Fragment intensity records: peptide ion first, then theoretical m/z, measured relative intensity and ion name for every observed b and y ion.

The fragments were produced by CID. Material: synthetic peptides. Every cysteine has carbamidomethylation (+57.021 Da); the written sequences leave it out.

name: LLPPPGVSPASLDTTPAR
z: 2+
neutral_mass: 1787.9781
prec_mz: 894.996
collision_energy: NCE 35
mass: [324.23, 343.21, 421.28, 444.26, 466.25, 518.33, 545.30, 558.29, 575.36, 636.33, 660.33, 674.42, 684.86, 733.39, 761.46, 773.42, 781.91, 838.45, 858.51, 860.45, 929.55, 931.48, 1016.58, 1028.54, 1115.57, 1129.66, 1214.64, 1244.69, 1271.66, 1345.74, 1368.71, 1446.78, 1465.76, 1543.84, 1562.82, 1614.87]
I: [1, 1, 1, 1, 1, 1, 1, 1, 1, 1, 1, 1, 1, 1, 1, 1, 100, 1, 1, 1, 1, 1, 1, 1, 1, 1, 1, 1, 1, 1, 1, 1, 1, 1, 1, 1]
ann: ["b3", "y3", "b4", "y4", "y9²⁺", "b5", "y5", "y11²⁺", "b6", "y13²⁺", "y6", "b7", "y14²⁺", "y15²⁺", "b8", "y7", "y16²⁺", "y17²⁺", "b9", "y8", "b10", "y9", "b11", "y10", "y11", "b12", "y12", "b13", "y13", "b14", "y14", "b15", "y15", "b16", "y16", "b17"]

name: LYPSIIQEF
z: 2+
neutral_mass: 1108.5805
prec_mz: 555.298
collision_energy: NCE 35
mass: [166.09, 277.15, 295.13, 374.21, 423.19, 461.24, 574.32, 649.36, 687.41, 815.47, 944.51]
I: [88, 73, 51, 3, 16, 3, 1, 3, 6, 26, 100]
ann: ["y1", "b2", "y2", "b3", "y3", "b4", "b5", "y5", "b6", "b7", "b8"]

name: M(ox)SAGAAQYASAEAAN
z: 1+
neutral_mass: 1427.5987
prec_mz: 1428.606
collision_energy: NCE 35
mass: [505.21, 633.27, 633.28, 796.33, 796.35, 867.37, 924.41, 954.40, 1025.44, 1123.50, 1154.48, 1194.54, 1225.52, 1281.57, 1296.55]
I: [3, 7, 7, 19, 19, 17, 10, 7, 19, 10, 49, 8, 66, 2, 100]
ann: ["b6", "b7", "y7", "b8", "y8", "b9", "y9", "b10", "b11", "y12", "b12", "y13", "b13", "y14", "b14"]

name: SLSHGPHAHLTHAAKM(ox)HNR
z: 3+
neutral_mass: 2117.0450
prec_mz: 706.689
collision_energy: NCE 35
mass: [213.11, 289.16, 290.15, 386.70, 394.20, 422.22, 425.21, 426.22, 462.73, 482.24, 490.75, 541.27, 569.79, 573.26, 597.81, 638.32, 666.34, 673.84, 701.86, 709.36, 716.35, 770.39, 772.39, 773.41, 787.38, 818.92, 843.43, 847.43, 924.44, 959.47, 972.47, 980.48, 1037.53, 1081.53, 1138.58, 1275.63, 1417.71, 1539.77]
I: [1, 1, 2, 3, 3, 5, 11, 10, 4, 26, 14, 12, 1, 22, 11, 9, 11, 27, 2, 2, 2, 10, 22, 33, 30, 91, 17, 100, 10, 14, 3, 11, 8, 6, 4, 1, 2, 1]
ann: ["b4²⁺", "y2", "b6²⁺", "y6²⁺", "b8²⁺", "y7²⁺", "b4", "y3", "b9²⁺", "b5", "y8²⁺", "y9²⁺", "b11²⁺", "y4", "y10²⁺", "b12²⁺", "y11²⁺", "b13²⁺", "y12²⁺", "b14²⁺", "b7", "y13²⁺", "y6", "b15²⁺", "b8", "y14²⁺", "y7", "y15²⁺", "b9", "y17²⁺", "b18²⁺", "y8", "b10", "y9", "b11", "b12", "b14", "y13"]

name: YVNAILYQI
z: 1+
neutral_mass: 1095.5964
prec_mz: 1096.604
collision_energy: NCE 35
mass: [377.18, 423.22, 448.22, 536.31, 561.30, 649.39, 674.39, 720.43, 834.47, 837.45, 965.51]
I: [4, 1, 8, 9, 22, 4, 51, 4, 10, 73, 100]
ann: ["b3", "y3", "b4", "y4", "b5", "y5", "b6", "y6", "y7", "b7", "b8"]

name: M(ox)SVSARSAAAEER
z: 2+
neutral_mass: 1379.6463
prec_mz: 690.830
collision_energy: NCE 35
mass: [235.07, 304.16, 334.14, 367.18, 368.18, 421.18, 433.20, 439.21, 445.23, 480.75, 492.21, 504.24, 524.26, 539.25, 573.80, 575.28, 603.77, 617.31, 646.32, 648.31, 733.35, 735.35, 806.38, 877.42, 889.45, 948.46, 960.49, 1047.52, 1077.50, 1146.59, 1206.54, 1233.62]
I: [3, 100, 4, 1, 1, 2, 2, 1, 2, 4, 2, 10, 3, 2, 4, 7, 5, 5, 19, 9, 18, 4, 3, 7, 41, 8, 1, 5, 86, 1, 23, 3]
ann: ["b2", "y2", "b3", "y7²⁺", "b7²⁺", "b4", "y3", "b9²⁺", "y8²⁺", "y9²⁺", "b5", "y4", "y10²⁺", "b11²⁺", "y11²⁺", "y5", "b12²⁺", "y12²⁺", "y6", "b6", "y7", "b7", "b8", "b9", "y8", "b10", "y9", "y10", "b11", "y11", "b12", "y12"]